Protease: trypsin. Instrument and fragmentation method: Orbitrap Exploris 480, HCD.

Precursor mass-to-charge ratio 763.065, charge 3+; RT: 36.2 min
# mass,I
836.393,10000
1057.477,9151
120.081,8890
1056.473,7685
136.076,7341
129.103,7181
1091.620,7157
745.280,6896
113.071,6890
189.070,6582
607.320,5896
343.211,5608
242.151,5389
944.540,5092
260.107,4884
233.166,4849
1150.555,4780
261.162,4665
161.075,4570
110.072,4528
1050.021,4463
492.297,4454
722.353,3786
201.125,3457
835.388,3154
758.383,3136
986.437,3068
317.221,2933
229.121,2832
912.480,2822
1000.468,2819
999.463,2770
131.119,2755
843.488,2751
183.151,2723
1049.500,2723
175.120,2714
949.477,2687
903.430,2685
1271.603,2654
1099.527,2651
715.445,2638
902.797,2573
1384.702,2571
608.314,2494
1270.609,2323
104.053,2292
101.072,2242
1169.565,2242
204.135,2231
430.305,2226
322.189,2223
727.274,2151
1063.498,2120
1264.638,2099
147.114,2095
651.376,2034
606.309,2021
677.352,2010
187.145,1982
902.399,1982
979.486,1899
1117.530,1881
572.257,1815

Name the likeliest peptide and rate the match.
LQPENSAMDPIFTQDAVILGK
Assignment confidence: almost certain, 99%
Could also be: none found

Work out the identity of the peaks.
mz,ion
101.072,immonium Q
104.053,immonium M
120.081,immonium F
129.103,y_1-H2O+
147.114,y_1+
204.135,y_2+
242.151,b_2+
317.221,y_3+
430.305,y_4+
651.376,y_12++
715.445,y_7+
722.353,b_7-H2O+
843.488,y_8+
944.540,y_9+
986.437,b_9+
1091.620,y_10+
Further peaks fit a co-eluting peptide: GMAAYAEHALTLGYNDDGIFR [z=3] - y_1+ 175.120, b_2+ 189.070, b_3+ 260.107, y_2+ 322.189, y_4+ 492.297, y_5+ 607.320, y_7+ 836.393, y_8+ 999.463, y_10+ 1169.565, y_11+ 1270.609